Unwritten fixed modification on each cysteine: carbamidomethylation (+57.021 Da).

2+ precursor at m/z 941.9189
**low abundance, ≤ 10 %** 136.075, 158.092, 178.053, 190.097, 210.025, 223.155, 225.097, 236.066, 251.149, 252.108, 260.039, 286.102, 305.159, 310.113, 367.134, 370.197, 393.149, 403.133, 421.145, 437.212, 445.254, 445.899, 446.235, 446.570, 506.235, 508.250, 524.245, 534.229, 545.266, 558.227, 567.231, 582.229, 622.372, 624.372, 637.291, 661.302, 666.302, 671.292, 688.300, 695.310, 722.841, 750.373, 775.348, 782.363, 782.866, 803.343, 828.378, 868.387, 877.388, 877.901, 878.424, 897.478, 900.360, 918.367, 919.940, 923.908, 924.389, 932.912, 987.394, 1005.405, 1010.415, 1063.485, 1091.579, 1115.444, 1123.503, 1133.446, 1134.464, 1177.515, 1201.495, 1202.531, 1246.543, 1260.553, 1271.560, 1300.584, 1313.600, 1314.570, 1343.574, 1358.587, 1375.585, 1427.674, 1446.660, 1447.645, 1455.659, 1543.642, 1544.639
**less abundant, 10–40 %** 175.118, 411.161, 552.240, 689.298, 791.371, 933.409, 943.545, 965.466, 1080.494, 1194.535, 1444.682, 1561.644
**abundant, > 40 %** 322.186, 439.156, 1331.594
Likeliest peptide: [Acetyl]-SGDHLHNDSQIEADFR - confident
PTMs: acetylation on the N-terminus
Chemical formula: C78H115N25O30
Cleavages seen: 14 of 15
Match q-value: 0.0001
From protein: DNA topoisomerase 1 (TOP1, P11387)
Residues: 2-17
Taxon: Homo sapiens
Stretches of unproven order: G2-D3
Peak labels: y1 = 175.12, y2 = 322.19, y3 = 437.21, y4 = 508.25, y5 = 637.29, y6 = 750.37, y8 = 965.47, y9 = 1080.49, y10 = 1194.54, y11 = 1331.59, y11^2+ = 666.30, y12 = 1444.68, y12^2+ = 722.84, y13^2+ = 791.37, y15^2+ = 877.39, b4 = 439.16, b5 = 552.24, b6 = 689.30, b7 = 803.34, b8 = 918.37, b9 = 1005.41, b10^2+ = 567.23, b11 = 1246.54, b12 = 1375.59, b12^2+ = 688.30, b14 = 1561.64, y1-NH3 = 158.09, y2-NH3 = 305.16, y10-NH3 = 1177.52, y11-NH3 = 1314.57, y13-H2O^2+ = 782.36, y13-NH3^2+ = 782.87, y15-H2O^2+ = 868.39, b4-H2O = 421.15, b5-H2O = 534.23, b6-H2O = 671.29, b8-H2O = 900.36, b9-H2O = 987.39, b10-H2O = 1115.44, b10-H2O^2+ = 558.23, b14-H2O = 1543.64, a4 = 411.16, a5 = 524.25, a6 = 661.30, a7 = 775.35, p-H2O^2+ = 932.91, p-NH3^2+ = 933.41, int(HL-CO) = 223.16, int(HL) = 251.15, int(HN) = 252.11, int(GDH) = 310.11, int(HND) = 367.13, b14-H2O 13C = 1544.64

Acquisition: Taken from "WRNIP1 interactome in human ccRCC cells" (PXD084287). The sample material stems from Homo sapiens. Conditions of this sample: strain: 786-O; material: cell lysate immunoprecipitate; health: clear cell renal cell carcinoma; treatment: MG132; time: 6 h; extract: anti-WRNIP1 immunoprecipitation. The proteins were cleaved with trypsin. These are HCD spectra acquired on Q Exactive HF.